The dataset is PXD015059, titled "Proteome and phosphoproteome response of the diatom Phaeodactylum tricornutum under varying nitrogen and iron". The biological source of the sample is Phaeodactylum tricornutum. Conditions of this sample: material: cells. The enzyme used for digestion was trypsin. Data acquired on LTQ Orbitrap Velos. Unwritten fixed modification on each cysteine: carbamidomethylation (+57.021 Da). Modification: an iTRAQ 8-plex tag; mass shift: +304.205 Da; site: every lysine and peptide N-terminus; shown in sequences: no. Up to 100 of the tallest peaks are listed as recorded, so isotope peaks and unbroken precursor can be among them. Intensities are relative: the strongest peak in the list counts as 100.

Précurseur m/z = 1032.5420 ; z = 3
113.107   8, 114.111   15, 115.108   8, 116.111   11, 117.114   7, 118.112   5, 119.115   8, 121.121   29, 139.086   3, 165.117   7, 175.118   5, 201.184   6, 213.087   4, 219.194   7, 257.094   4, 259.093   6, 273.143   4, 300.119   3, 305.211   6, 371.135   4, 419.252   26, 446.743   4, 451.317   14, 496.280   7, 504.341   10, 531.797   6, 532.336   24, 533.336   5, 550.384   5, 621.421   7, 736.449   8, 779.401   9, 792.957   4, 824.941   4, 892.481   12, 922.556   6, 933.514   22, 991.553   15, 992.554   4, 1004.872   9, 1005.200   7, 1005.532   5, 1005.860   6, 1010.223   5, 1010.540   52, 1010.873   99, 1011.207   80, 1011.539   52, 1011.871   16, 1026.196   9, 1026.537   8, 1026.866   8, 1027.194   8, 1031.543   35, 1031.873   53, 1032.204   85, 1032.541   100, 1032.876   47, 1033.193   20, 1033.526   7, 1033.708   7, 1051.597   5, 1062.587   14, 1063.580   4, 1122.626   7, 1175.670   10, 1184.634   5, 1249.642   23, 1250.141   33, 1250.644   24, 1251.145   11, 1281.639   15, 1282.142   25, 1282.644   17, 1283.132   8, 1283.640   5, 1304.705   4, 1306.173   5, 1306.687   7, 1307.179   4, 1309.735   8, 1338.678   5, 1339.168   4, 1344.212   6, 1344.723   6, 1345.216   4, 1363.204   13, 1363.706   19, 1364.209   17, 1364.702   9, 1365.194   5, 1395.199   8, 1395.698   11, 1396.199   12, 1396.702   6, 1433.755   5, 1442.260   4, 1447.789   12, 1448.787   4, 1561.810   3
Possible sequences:
1) TCNVIVAIEEQSPDIAQ(deam)SVDAVK (99%)
PTMs: deamidation on Q17
Elemental formula: C119[13C]14H223N33[15N]2O46S
Precursor mass error: -8.9 ppm
Share of listed intensity explained: 27%
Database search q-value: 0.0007
Protein match: S-adenosylmethionine synthase (PHATRDRAFT_bd913, B7S466)
Taxon: Phaeodactylum tricornutum
Measured neutral mass: 3094.604 Da
Order not shown by the fragments: T1-V4, P13-I15, S18-V19
Ions assigned: 451.317 is y1 +K, 550.384 is y2 +V, 621.421 is y3 +A, 736.449 is y4 +D, 922.556 is y6 +SV, 1051.597 is y7 +Q(deam), 1122.626 is y8 +A, 1447.789 is y11 +PDI, 779.401 is b4, 892.481 is b5 +I, 991.553 is b6 +V, 1062.587 is b7 +A, 1175.670 is b8 +I, 1304.705 is b9 +E, 1433.755 is b10 +E, 1561.810 is b11 +Q, 1032.541 is prec^3+, 300.119 is internal SPD, 305.211 is cleaved tag, 113.107 is tag reporter, 114.111 is tag reporter, 115.108 is tag reporter, 116.111 is tag reporter, 117.114 is tag reporter, 118.112 is tag reporter, 119.115 is tag reporter, 121.121 is tag reporter, 992.554 is b6 isotope, 1032.876 is prec^3+ isotope, 1448.787 is y11 isotope